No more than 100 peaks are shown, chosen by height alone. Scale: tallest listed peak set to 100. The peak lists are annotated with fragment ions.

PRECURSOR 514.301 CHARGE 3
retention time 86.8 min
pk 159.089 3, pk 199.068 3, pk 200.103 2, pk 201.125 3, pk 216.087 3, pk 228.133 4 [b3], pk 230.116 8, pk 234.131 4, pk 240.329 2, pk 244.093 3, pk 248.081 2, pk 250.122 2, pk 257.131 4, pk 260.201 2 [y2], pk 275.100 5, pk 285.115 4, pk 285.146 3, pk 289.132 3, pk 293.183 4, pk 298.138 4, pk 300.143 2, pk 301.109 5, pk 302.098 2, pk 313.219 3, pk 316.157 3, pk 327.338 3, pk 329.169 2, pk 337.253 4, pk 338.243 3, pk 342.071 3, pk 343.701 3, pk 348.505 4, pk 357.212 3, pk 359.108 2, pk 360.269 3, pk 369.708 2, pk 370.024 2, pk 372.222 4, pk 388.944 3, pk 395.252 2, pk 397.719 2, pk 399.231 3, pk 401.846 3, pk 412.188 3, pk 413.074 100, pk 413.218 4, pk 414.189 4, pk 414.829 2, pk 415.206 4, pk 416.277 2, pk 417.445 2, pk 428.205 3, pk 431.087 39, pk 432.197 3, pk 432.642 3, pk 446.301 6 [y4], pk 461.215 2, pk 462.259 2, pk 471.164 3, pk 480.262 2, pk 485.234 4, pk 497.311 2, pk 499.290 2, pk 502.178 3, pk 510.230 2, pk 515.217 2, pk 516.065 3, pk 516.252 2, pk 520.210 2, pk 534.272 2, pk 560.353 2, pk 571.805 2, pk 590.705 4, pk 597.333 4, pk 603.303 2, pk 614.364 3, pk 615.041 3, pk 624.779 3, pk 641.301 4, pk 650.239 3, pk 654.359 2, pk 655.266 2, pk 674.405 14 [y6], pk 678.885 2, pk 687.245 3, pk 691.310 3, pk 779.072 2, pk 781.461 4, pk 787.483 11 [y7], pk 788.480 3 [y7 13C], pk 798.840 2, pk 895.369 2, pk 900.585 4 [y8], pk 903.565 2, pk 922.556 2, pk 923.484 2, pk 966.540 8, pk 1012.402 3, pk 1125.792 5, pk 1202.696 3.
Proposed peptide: GVAIGDQILDLSVIK - 60%
Measured neutral mass: 1539.881 Da

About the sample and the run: The sample material stems from Rattus norvegicus. Proteolysis was carried out with trypsin. Instrument: impact II.